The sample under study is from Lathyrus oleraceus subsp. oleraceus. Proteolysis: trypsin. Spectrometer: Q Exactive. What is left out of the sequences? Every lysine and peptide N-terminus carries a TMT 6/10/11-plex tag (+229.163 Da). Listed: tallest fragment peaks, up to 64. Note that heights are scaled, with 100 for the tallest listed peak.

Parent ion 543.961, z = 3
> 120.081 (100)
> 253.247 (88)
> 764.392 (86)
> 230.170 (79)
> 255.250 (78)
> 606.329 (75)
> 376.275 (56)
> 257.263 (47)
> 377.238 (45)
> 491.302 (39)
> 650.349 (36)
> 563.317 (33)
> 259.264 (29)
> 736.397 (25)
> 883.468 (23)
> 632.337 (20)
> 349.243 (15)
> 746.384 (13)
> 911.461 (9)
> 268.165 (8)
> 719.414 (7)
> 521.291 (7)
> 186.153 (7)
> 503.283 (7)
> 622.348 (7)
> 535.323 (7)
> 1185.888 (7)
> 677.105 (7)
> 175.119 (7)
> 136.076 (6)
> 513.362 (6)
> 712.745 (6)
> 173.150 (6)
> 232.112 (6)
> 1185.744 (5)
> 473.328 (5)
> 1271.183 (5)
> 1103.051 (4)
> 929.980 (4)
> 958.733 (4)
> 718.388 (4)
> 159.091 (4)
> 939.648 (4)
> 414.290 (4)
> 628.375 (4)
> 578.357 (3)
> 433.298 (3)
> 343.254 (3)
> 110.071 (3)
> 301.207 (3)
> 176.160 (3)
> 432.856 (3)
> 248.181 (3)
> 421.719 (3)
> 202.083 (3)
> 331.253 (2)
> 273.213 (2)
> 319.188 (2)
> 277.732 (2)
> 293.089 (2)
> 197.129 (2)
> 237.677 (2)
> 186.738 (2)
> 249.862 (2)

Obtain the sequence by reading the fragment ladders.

The precursor at m/z 543.961 with charge 3+ has a neutral mass of 1628.861 Da.

Reading the y ions from the C-terminus, with water plus a proton (19.018) as the start:
y1 376.275: +357.257 = K(+229.16)
y2 491.302: +115.027 = D
y3 606.329: +115.027 = D
y4 719.414: +113.085 = L/I
The gap from the last y ion to the whole peptide (MH+) is 910.45, which corresponds to a stretch of undetermined residues

Stepping through the b ions from the N-terminus, beginning from a proton (1.007):
b1 377.238: +376.231 = F with the terminal +229.16
b2 563.317: +186.079 = W
b3 650.349: +87.032 = S
b4 764.392: +114.043 = N
b5 911.461: +147.069 = F

Calculated mass 1628.860 Da; matched peptide FWSNFIDDK. The masses do not tell L from I, so that choice is not read from the ladders.

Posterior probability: 99%
Explained peaks:
120.081  imm(F)
159.091  imm(W)
202.083  int(SN)
230.170  intact tag
349.243  a1
376.275  y1
377.238  b1
491.302  y2
535.323  a2
563.317  b2
606.329  y3
622.348  a3
632.337  b3-H2O
650.349  b3
719.414  y4
736.397  a4
746.384  b4-H2O
764.392  b4
883.468  a5
911.461  b5